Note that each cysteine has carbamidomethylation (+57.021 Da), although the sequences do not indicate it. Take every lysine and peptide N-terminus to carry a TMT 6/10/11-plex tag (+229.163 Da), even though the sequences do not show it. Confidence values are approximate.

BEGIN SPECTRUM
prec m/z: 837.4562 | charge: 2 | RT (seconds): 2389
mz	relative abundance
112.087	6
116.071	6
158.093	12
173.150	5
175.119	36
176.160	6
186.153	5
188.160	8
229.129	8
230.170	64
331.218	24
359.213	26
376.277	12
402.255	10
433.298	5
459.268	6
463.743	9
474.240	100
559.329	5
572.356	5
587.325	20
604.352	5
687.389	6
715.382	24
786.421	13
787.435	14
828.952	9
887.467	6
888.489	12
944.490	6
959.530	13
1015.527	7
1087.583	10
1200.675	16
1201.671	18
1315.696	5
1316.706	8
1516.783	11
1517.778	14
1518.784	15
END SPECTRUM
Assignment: EDIQATGASLGGVAR
Confidence in the match: high
Mods: only the fixed ones | Formula: C67[13C]4H121N20[15N]O25 | Calculated monoisotopic mass: 1672.8947 Da | Explained intensity: 76% | Bonds covered: 11 of 14 | Precursor neutral mass: 1672.898 Da
Explained peaks: 175.119 -> y(1), 459.268 -> y(5), 572.356 -> y(6), 888.489 -> y(10), 959.530 -> y(11), 1087.583 -> y(12), 1200.675 -> y(13), 1315.696 -> y(14), 359.213 -> b(1), 474.240 -> b(2), 587.325 -> b(3), 715.382 -> b(4), 786.421 -> b(5), 887.467 -> b(6), 944.490 -> b(7), 1015.527 -> b(8), 158.093 -> y(1)-NH3, 229.129 -> y(2)-NH3, 331.218 -> a(1), 559.329 -> a(3), 687.389 -> a(4), 112.087 -> immonium R-NH3, 230.170 -> cleaved tag, 1201.671 -> y(13) isotope

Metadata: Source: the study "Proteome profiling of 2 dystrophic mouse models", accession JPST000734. Species: Mus musculus. Recorded for this sample: strain: C57BL/6 background; material: tibialis anterior muscle; health: mixed: healthy and Duchenne muscular dystrophy models; time: 16 weeks of age; multiplexed genotypes: wild type, mdx, mdx52 (3 mice each); fraction: IEF fraction 31. The enzyme used for digestion was trypsin. The measurements used Q Exactive as the mass spectrometer and HCD for fragmentation.